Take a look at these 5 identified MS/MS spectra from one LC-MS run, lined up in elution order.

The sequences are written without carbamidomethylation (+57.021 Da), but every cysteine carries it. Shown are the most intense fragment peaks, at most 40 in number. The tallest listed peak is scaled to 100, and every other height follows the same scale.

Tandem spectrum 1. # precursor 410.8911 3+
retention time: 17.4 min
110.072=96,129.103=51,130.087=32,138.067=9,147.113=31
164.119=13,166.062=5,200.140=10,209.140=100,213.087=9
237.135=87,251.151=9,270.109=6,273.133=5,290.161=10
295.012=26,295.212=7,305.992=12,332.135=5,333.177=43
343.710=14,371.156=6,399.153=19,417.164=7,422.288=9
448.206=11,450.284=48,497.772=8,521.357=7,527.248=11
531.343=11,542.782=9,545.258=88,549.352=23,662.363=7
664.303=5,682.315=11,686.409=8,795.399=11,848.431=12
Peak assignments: 147.113 (y1 +K), 333.177 (y3 +GE), 448.206 (y4 +D), 545.258 (y5 +P), 273.133 (y5^2), 682.315 (y6 +H), 795.399 (y7 +I), 497.772 (y9^2 +AK), 237.135 (b2 +HV), 549.352 (b5 +AKI), 686.409 (b6 +H), 343.710 (b6^2), 542.782 (b10^2), 129.103 (y1-18), 130.087 (y1-17), 527.248 (y5-18), 664.303 (y6-18), 290.161 (b3-18), 531.343 (b5-18), 209.140 (a2), 521.357 (a5), 200.140 (int AK), 213.087 (int PD), 251.151 (int IH), 270.109 (int PDG), 399.153 (int PDGE), 450.284 (int AKIH), 110.072 (imm(H))
Proposed peptide: HVAKIHPDGEK
Confidence: near certain, 99%
Calculated monoisotopic mass: 1229.6517 Da
Source protein: Tubulinyl-Tyr carboxypeptidase 1 (VASH1, Q7L8A9)
Position in protein: 80-90

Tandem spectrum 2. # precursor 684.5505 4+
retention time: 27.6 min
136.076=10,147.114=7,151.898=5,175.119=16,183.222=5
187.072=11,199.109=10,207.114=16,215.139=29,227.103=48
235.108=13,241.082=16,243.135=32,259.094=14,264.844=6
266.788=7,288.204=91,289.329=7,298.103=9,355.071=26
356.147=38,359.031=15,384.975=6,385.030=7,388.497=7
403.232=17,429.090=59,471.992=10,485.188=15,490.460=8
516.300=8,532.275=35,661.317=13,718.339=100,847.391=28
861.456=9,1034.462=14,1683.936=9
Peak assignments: 175.119 (y1 +R), 288.204 (y2 +L), 403.232 (y3 +D), 532.275 (y4 +E), 661.317 (y5 +E), 243.135 (b2 +LE), 215.139 (a2), 187.072 (int EG), 199.109 (int EP-28), 227.103 (int EP), 241.082 (int EE-18), 259.094 (int EE), 356.147 (int EEP), 485.188 (int EEPE)
Proposed peptide: LETSEGTSAQRDEEPEEEGEEDLR
Confidence: very likely, 90%
Calculated monoisotopic mass: 2734.1689 Da
Source protein: Tubulinyl-Tyr carboxypeptidase 1 (VASH1, Q7L8A9)
Position in protein: 31-54

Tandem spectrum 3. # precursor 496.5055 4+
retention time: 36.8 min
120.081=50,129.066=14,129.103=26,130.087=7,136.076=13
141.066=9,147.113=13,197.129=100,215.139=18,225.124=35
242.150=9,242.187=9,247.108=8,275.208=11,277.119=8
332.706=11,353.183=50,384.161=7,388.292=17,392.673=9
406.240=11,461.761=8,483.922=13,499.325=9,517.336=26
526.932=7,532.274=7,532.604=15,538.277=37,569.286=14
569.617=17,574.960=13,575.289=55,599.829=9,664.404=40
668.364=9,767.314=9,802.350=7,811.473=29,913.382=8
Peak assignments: 147.113 (y1 +K), 275.208 (y2 +K), 388.292 (y3 +I), 517.336 (y4 +E), 664.404 (y5 +F), 332.706 (y5^2), 811.473 (y6 +F), 406.240 (y6^2), 599.829 (y10^2), 668.364 (y11^2 +H), 483.922 (y12^3 +N), 538.277 (y13^3 +Y), 129.103 (y1-18), 130.087 (y1-17), 499.325 (y4-18), 461.761 (y7-17^2), 225.124 (b2-18), 353.183 (b3-18), 215.139 (a2), 242.150 (int LQ), 242.187 (int IK), 277.119 (int FE), 120.081 (imm(F)), 136.076 (imm(Y))
Proposed peptide: ELQYNHTGTQFFEIKK
Confidence: near certain, 99%
Calculated monoisotopic mass: 1981.9898 Da
Source protein: Tubulinyl-Tyr carboxypeptidase 1 (VASH1, Q7L8A9)
Position in protein: 131-146

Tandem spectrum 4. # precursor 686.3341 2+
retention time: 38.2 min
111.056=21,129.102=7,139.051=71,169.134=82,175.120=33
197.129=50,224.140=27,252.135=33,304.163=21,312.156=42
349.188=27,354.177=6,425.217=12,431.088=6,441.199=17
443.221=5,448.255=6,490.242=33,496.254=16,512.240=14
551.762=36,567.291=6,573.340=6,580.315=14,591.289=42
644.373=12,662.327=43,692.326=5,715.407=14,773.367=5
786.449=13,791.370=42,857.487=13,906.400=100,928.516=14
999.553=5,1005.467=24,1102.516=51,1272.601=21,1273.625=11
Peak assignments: 175.120 (y1 +R), 304.163 (y2 +E), 490.242 (y3 +W), 591.289 (y4 +T), 662.327 (y5 +A), 791.370 (y6 +E), 906.400 (y7 +D), 1005.467 (y8 +V), 1102.516 (y9 +P), 551.762 (y9^2), 773.367 (y6-18), 139.051 (b2-18), 252.135 (b3-18), 349.188 (b4-18), 448.255 (b5-18), 692.326 (b7-18), 169.134 (int PV-28), 197.129 (int PV), 312.156 (int PVD), 441.199 (int PVDE), 512.240 (int PVDEA)
Proposed peptide: (+42.01)-GGLPVDEATWER
Confidence: near certain, 99%
Calculated monoisotopic mass: 1370.6466 Da
Source protein: Tubulinyl-Tyr carboxypeptidase 1 (VASH1, Q7L8A9)
Position in protein: 65-76

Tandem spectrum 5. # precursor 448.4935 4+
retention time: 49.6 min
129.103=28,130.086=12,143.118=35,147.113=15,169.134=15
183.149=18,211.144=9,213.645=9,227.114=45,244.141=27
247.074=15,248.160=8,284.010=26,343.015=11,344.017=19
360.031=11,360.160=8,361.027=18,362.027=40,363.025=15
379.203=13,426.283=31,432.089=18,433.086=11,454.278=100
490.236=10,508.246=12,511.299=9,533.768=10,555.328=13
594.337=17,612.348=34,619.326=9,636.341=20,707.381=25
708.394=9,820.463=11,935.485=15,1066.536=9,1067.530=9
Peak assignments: 147.113 (y1 +K), 248.160 (y2 +T), 379.203 (y3 +M), 508.246 (y4 +E), 636.341 (y5 +K), 707.381 (y6 +A), 820.463 (y7 +L), 935.485 (y8 +D), 1066.536 (y9 +M), 533.768 (y9^2), 244.141 (b2 +SR), 454.278 (b4 +PL), 555.328 (b5 +T), 612.348 (b6 +G), 129.103 (y1-18), 130.086 (y1-17), 490.236 (y4-18), 227.114 (b2-17), 594.337 (b6-18), 426.283 (a4), 183.149 (int PL-28), 211.144 (int PL), 247.074 (int MD), 360.160 (int LMD), 1067.530 (y9+i)
Proposed peptide: SRPLTGLMDLAKEMTK
Confidence: near certain, 99%
Calculated monoisotopic mass: 1789.9430 Da
Source protein: Tubulinyl-Tyr carboxypeptidase 1 (VASH1, Q7L8A9)
Position in protein: 147-162

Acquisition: Sample from Homo sapiens. Proteolysis was carried out with trypsin. Fragmentation used: HCD.